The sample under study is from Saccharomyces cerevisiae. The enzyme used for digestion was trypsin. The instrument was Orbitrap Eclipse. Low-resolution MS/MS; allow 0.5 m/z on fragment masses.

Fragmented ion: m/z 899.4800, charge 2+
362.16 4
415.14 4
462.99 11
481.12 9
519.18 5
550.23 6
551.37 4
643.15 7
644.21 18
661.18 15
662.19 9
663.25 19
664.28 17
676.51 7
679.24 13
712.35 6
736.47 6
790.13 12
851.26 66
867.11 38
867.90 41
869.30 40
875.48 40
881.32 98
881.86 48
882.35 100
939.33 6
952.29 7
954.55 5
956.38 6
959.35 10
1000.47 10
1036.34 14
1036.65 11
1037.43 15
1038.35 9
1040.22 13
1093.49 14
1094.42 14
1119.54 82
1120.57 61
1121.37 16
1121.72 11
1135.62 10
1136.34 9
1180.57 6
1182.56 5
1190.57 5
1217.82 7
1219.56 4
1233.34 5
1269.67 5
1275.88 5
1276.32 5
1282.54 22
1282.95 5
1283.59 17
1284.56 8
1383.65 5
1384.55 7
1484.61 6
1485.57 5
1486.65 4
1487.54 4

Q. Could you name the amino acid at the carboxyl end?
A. Lysine, written K.

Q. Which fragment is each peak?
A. 550.23 (y4); 663.25 (y5 +L); 875.48 (y7 +LV); 1119.54 (y9 +PF); 1282.54 (y10 +Y); 1383.65 (y11 +T); 1484.61 (y12 +T); 415.14 (b4); 679.24 (b6 +TY); 1036.34 (b9 +PFL); 1135.62 (b10 +V); 661.18 (b6-H2O); 1120.57 (y9 isotope); 1485.57 (y12 isotope)

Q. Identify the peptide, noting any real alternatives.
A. QGQTTYPFLVLQFQK (99%)

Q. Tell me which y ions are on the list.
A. y4, y5, y7, y9, y10, y11 and y12.

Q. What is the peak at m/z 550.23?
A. The ion y4 accounts for m/z 550.23: the last 4 residues (QFQK), charge 1+.

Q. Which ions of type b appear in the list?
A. b4, b6, b9 and b10.

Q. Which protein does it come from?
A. FACT complex subunit POB3 (POB3, Q04636), residues 308 to 322.